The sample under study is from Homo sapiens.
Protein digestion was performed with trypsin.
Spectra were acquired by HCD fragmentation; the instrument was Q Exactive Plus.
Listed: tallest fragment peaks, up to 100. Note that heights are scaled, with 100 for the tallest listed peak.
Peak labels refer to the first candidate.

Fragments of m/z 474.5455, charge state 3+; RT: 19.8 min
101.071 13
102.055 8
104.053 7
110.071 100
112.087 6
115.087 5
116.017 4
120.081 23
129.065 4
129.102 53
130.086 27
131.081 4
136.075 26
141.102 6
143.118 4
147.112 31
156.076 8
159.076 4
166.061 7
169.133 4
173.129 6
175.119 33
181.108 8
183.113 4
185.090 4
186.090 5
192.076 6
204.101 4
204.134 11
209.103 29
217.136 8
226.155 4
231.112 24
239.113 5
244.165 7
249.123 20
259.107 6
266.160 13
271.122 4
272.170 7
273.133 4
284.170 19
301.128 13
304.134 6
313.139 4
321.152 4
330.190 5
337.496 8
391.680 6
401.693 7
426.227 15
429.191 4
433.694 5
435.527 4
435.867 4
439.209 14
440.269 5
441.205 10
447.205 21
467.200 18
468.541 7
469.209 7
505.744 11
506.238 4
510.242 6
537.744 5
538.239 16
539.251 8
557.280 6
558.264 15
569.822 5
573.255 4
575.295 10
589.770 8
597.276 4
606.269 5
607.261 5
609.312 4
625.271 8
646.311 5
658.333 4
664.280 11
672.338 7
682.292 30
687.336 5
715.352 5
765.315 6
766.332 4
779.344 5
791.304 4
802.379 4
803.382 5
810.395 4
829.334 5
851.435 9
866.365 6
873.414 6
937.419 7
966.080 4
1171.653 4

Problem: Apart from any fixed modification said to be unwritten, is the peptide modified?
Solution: Yes, the peptide is modified: oxidation on M8.

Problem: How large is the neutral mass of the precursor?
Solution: 1420.615 Da, i.e. (m/z − 1.00728) × 3.

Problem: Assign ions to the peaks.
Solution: 147.112 y1; 284.170 y2; 575.295 y4; 779.344 y6; 433.694 y7 2+; 937.419 y8; 469.209 y8 2+; 537.744 y9 2+; 573.255 y10 2+; 129.102 y1-H2O; 130.086 y1-NH3; 266.160 y2-H2O; 557.280 y4-H2O; 558.264 y4-NH3; 658.333 y5-CH4SO; 715.352 y6-CH4SO; 802.379 y7-CH4SO; 401.693 y7-CH4SO 2+; 873.414 y8-CH4SO; 505.744 y9-CH4SO 2+; 259.107 b2-H2O; 467.200 b4-H2O; 538.239 b5-H2O; 625.271 b6-H2O; 313.139 b6-H2O 2+; 682.292 b7-H2O; 829.334 b8-H2O; 102.055 a1; 249.123 a2; 468.541 precursor-H2O 3+; 131.081 int(AS-CO); 159.076 int(AS); 181.108 int(AH-CO); 209.103 int(AH); 273.133 int(YH-CO); 301.128 int(YH); 101.071 imm Q; 104.053 imm M; 110.071 imm H; 120.081 imm F; 136.075 imm Y

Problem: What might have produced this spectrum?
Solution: EFAHASGM(ox)QYHK
Est. probability: 0.99